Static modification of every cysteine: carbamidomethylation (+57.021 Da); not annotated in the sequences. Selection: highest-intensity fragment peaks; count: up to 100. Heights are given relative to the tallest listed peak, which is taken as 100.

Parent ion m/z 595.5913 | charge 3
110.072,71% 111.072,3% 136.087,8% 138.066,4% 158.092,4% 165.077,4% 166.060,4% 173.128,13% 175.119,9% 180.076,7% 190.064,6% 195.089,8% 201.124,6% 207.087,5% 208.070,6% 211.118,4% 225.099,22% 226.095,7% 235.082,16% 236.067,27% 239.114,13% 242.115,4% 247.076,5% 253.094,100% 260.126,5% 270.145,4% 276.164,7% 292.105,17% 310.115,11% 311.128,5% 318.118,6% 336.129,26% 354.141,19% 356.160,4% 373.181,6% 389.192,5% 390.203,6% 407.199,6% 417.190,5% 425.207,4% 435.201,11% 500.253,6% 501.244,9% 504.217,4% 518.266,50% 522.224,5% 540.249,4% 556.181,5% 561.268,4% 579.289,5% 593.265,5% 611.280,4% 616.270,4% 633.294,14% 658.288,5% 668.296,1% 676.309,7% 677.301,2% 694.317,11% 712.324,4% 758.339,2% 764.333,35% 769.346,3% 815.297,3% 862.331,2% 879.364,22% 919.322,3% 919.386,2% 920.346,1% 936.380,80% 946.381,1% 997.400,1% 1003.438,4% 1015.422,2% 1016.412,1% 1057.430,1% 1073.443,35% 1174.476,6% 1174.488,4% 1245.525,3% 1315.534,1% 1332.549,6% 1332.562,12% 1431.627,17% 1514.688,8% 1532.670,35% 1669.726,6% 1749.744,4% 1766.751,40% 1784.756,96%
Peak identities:
- 175.119: y1+
- 276.164: y2+
- 390.203: y3+
- 518.266: y4+
- 633.294: y5+
- 764.333: y6+
- 879.364: y7+
- 936.380: y8+
- 1073.443: y9+
- 1174.488: y10+
- 1245.525: y11+
- 1332.562: y12+
- 1431.627: y13+
- 1532.670: y14+
- 1669.726: y15+
- 253.094: b2+
- 354.141: b3+
- 611.280: b6+
- 712.324: b7+
- 158.092: y1-NH3+
- 373.181: y3-NH3+
- 500.253: y4-H2O+
- 501.244: y4-NH3+
- 616.270: y5-NH3+
- 862.331: y7-NH3+
- 1315.534: y12-NH3+
- 235.082: b2-H2O+
- 336.129: b3-H2O+
- 435.201: b4-H2O+
- 522.224: b5-H2O+
- 593.265: b6-H2O+
- 694.317: b7-H2O+
- 225.099: a2+
- 1784.756: precursor+
- 173.128: TV-CO internal
- 195.089: HG internal
- 201.124: TV internal
- 211.118: HT-CO internal
- 239.114: HT internal
- 242.115: SAT-H2O internal
- 247.076: DM internal
- 260.126: SAT internal
- 310.115: HGD internal
- 110.072: immonium H
Rank 1: DHTVSATHGDMDQNTR
Est. probability: 0.99
Other contenders: n/a
Elemental formula: C69H109N25O29S | Precursor error: -1.3 ppm | Intensity explained: 76% | Precursor neutral mass: 1783.752 Da

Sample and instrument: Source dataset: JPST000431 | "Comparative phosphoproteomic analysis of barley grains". The study asks how abscisic acid signalling through protein phosphorylation changes during after-ripening, when barley seed dormancy is lost. Phosphoproteomes of embryos from barley grains were compared. Sample conditions: organism: Hordeum vulgare; material: seed embryo; extract: phosphopeptide enrichment (HAMMOC). The proteins underwent trypsin digestion. Instrument: TripleTOF 5600.